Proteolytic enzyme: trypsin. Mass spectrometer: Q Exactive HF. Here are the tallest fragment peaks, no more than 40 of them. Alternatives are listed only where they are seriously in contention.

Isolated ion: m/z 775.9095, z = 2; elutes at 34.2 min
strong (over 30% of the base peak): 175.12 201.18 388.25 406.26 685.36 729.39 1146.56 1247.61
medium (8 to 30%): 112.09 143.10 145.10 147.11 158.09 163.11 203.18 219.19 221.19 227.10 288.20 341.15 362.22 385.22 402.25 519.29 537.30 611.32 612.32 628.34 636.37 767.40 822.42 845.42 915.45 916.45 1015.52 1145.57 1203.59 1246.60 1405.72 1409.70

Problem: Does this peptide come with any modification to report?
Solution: Yes, record an iTRAQ 8-plex tag on the N-terminus.

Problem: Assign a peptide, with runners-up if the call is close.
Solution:
1. [iTRAQ8plex]-TMVADTPENLR	99%

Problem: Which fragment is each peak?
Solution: 729.39: y6, 175.12: y1, 406.26: b1, 341.15: internal-PEN, 537.30: b2, 628.34: y5, 402.25: y3, 822.42: b5, 636.37: b3, 1246.60: b9-17, 915.45: y8, 227.10: internal-PE, 385.22: y3-17, 611.32: y5-17, 767.40: precursor-17^2, 519.29: b2-18, 1145.57: y10, 158.09: y1-17, 112.09: imm. R-17, 288.20: y2

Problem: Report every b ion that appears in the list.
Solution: b1, b2, b3 and b5.

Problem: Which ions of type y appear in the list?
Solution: y1, y2, y3, y5, y6, y8 and y10.

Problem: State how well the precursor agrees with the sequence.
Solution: Expected m/z 775.9111; deviation -2.1 ppm.

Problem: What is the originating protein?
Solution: LIM and SH3 domain protein 1 (A0A8C2S5D2), residues 63 to 73; it is shared, with other genes numbering 1.